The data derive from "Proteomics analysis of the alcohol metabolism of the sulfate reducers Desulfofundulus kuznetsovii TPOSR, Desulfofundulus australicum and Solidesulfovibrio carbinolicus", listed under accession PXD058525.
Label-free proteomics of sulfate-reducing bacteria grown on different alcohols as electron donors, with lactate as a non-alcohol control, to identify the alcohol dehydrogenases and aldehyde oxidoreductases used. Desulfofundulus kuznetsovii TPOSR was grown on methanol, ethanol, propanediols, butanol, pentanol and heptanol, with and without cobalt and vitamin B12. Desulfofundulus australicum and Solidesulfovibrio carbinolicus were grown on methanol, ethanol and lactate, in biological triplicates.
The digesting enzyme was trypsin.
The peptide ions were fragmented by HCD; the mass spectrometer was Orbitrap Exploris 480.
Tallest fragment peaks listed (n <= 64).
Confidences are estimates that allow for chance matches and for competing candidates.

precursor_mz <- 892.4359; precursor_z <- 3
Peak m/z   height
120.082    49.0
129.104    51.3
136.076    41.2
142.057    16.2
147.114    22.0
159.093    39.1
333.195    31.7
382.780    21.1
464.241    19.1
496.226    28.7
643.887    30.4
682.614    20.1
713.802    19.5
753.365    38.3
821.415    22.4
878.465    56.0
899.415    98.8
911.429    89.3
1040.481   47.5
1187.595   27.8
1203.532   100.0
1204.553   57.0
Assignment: FGKMPLGFPPDWVYESAFGSEWK
ID confidence: 90%
PTMs: none; Calculated monoisotopic mass: 2674.2566 Da; Error: +10.9 ppm; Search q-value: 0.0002; Protein match: Pyruvate carboxylase (C3Y92_12890, A0A4P6HN69); Protein positions: 962-984; Measured neutral mass: 2674.286 Da
Marked peaks:
* 147.11 = y1
* 753.37 = y6
* 911.43 = y8
* 1040.48 = y9
* 1203.53 = y10
* 899.42 = y15^2+
* 333.20 = b3
* 464.24 = b4
* 878.47 = b8
* 1187.60 = b11
* 129.10 = y1-H2O
* 496.23 = internal PPDW
* 120.08 = imm F
* 136.08 = imm Y
* 159.09 = imm W